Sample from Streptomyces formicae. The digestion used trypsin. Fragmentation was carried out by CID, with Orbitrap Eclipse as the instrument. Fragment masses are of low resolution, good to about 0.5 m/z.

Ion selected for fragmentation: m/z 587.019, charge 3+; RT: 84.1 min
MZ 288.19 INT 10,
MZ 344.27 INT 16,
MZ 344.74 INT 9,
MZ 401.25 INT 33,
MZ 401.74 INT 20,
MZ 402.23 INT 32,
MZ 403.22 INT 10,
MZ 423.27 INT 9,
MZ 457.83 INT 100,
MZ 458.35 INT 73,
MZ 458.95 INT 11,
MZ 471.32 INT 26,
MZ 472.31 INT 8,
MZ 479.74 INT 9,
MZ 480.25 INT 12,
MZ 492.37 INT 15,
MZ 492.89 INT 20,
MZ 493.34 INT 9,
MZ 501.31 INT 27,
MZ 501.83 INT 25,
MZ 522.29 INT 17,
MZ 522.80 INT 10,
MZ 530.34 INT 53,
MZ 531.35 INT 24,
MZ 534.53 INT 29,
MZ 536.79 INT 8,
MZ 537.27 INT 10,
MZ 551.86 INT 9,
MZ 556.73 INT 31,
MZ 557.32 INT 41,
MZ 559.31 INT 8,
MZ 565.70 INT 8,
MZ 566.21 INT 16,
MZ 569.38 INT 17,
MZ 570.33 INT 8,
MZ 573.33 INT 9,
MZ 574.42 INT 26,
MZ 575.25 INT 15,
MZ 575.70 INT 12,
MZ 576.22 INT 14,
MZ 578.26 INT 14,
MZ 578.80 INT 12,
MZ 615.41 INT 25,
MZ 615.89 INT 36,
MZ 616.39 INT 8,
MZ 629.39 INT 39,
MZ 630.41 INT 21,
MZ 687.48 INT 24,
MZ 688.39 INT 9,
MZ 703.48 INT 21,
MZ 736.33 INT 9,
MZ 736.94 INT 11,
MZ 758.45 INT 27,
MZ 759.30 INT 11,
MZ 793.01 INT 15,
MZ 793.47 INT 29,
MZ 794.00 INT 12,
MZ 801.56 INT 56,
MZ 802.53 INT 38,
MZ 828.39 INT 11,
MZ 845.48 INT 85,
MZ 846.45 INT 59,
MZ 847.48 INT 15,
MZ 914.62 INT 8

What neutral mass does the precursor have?
The calculation (m/z − 1.00728) × 3 returns 1758.035 Da.

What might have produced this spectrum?
[TMTpro]-VVALNISEVQNLR
Reliability: 99%
Could also be: none

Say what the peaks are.
mz,ion
288.19,y2
402.23,y3
530.34,y4
629.39,y5
758.45,y6
845.48,y7
423.27,y7++
480.25,y8++
537.27,y9++
574.42,b3
687.48,b4
801.56,b5
914.62,b6
457.83,b6++
501.31,b7++
615.41,b9++
793.01,b12++
403.22,y3 13C
531.35,y4 13C
630.41,y5 13C
688.39,b4 13C
759.30,y6 13C
846.45,y7 13C

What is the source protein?
Dimethylglycine N-methyltransferase (KY5_7985c, A0A291QND0), residues 94 to 106.

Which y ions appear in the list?
y2, y3, y4, y5, y6, y7, y8 and y9.